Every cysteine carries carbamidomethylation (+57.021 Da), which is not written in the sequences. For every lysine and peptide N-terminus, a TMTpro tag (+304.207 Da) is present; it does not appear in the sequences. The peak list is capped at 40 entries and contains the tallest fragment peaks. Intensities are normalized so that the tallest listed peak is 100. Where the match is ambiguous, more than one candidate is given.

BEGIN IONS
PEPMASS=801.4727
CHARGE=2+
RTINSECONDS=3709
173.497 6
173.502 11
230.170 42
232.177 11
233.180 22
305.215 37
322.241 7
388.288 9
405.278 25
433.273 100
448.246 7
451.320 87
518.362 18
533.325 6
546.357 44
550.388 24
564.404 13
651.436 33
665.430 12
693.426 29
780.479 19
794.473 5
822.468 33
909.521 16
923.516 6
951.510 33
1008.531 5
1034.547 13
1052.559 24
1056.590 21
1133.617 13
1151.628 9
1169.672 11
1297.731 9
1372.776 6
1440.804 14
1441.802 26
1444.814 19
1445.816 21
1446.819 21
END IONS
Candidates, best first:
* QLFEETVK - secure, 99%
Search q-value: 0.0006
Protein: Golgin A7 family, member B (Golga7b, A0ABK0LAJ0)
Position in protein: 224-231
Organism: Rattus norvegicus
Residues whose order the peaks leave open: none
Ions assigned: cleaved tag at 305.215; a1 at 405.278; b1 at 433.273; y1 at 451.320; a2 at 518.362; b2 at 546.357; y2 at 550.388; y3 at 651.436; a3 at 665.430; b3 at 693.426; y4 at 780.479; a4 at 794.473; b4 at 822.468; y5 at 909.521; a5 at 923.516; b5 at 951.510; b6-H2O at 1034.547; b6 at 1052.559; y6 at 1056.590; b7-H2O at 1133.617; b7 at 1151.628; y7 at 1169.672

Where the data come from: The sample originates from Rattus norvegicus. Conditions of this sample: material: whole brain. Peptides were produced with trypsin as the protease. Instrument: Orbitrap Fusion; fragmentation: HCD.